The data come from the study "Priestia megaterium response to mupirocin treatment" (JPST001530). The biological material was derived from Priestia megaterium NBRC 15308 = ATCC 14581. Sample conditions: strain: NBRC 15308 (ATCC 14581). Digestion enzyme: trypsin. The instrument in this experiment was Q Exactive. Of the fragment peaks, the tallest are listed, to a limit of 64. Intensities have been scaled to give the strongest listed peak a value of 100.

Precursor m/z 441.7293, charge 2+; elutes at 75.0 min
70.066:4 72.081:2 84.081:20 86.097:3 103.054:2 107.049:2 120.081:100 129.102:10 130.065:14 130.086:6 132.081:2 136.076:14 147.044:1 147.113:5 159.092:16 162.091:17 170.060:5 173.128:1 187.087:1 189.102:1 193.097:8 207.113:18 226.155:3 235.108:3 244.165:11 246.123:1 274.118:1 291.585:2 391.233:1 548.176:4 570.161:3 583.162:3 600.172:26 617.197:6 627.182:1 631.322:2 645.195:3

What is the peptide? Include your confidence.
FSWAFPK
Posterior probability: 95%

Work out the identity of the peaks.
y1 (147.113) | y2 (244.165) | y3 (391.233) | b2 (235.108) | y1-H2O (129.102) | y1-NH3 (130.086) | y2-H2O (226.155) | y5-NH3 (631.322) | a2 (207.113) | int(SW-CO) (246.123) | int(SW) (274.118) | immonium P (70.066) | immonium K-NH3 (84.081) | immonium F (120.081) | immonium W (159.092)